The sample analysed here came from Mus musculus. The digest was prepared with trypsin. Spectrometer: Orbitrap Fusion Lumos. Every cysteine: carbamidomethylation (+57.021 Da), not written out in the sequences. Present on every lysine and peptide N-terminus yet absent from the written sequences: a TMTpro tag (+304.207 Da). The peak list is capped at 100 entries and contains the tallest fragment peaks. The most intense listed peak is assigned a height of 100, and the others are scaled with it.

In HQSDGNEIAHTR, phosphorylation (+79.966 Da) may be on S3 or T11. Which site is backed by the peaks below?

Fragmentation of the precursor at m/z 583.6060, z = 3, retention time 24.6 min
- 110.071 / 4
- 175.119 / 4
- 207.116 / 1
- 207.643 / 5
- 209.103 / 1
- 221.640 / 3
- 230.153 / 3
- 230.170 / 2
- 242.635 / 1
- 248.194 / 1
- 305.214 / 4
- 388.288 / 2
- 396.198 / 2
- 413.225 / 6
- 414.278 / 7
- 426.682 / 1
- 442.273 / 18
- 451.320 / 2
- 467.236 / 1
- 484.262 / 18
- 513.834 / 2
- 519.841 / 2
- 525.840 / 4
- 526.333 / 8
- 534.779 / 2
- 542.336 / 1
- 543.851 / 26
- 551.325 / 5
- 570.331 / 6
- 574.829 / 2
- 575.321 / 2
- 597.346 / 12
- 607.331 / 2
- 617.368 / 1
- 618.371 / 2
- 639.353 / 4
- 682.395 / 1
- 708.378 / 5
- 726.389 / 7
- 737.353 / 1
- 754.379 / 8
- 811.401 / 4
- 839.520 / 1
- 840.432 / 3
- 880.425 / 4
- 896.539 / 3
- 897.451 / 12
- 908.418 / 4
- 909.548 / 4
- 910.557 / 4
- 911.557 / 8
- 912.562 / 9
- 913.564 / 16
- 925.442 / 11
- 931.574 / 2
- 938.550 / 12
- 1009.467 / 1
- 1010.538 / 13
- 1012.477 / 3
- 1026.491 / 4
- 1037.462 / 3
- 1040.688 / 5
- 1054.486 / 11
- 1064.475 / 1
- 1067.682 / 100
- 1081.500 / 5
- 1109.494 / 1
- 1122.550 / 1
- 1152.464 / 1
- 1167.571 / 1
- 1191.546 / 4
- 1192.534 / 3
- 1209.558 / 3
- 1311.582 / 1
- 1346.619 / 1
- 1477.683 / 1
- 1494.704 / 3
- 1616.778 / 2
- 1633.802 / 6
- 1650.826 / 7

A modification at S3 accounts for y4 at 484.262, y5 at 597.346 and y8 at 897.451, whereas one at T11 does not. It sits on S3: HQS[+79.9663]DGNEIAHTR.

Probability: 99%
What each peak is:
- 110.071: immonium H
- 175.119: y1
- 207.116: y3++
- 221.640: b1++
- 242.635: y4++
- 305.214: tag ion
- 396.198: y3-NH3
- 413.225: y3
- 414.278: a1
- 426.682: b4++
- 442.273: b1
- 467.236: y4-NH3
- 484.262: y4
- 542.336: a2
- 570.331: b2
- 597.346: y5
- 639.353: b3-H3PO4
- 708.378: y6-H2O
- 726.389: y6
- 754.379: b4-H3PO4
- 811.401: b5-H3PO4
- 840.432: y7
- 880.425: y8-NH3
- 897.451: y8
- 925.442: b6-H3PO4
- 1012.477: y9
- 1054.486: b7-H3PO4
- 1081.500: y10-H3PO4
- 1152.464: b7
- 1167.571: b8-H3PO4
- 1209.558: y11-H3PO4